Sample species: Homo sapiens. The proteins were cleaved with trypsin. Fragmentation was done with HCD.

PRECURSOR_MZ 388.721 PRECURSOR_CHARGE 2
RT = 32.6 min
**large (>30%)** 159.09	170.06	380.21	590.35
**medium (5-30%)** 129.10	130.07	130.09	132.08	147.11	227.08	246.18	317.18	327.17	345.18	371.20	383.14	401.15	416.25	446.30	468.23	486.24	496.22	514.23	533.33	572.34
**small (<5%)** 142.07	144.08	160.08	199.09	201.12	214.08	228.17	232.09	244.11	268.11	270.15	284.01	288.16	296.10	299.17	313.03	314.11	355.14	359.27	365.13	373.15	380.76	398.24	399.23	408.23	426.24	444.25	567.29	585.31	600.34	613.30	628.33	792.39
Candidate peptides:
#1 WGSSLVK, probability 0.85
#2 WGSSIVK, probability 0.15
Mass alone cannot separate the I and L versions.
Mods: none
Monoisotopic mass: 775.4228 Da
Explained intensity: 54%
Bonds covered: 6 of 6
Precursor neutral mass: 775.427 Da
Fragment ions (best match): {"y1": 147.11, "y2": 246.18, "y3": 359.27, "y4": 446.30, "y5": 533.33, "y6": 590.35, "b2": 244.11, "y1-18": 129.10, "y1-17": 130.09, "y2-18": 228.17, "y6-18": 572.34, "parent-17^2": 380.21, "SL internal": 201.12, "GSS-18 internal": 214.08, "GSS internal": 232.09, "SSL-18 internal": 270.15, "SSL internal": 288.16, "GSSL internal": 345.18, "W immonium": 159.09}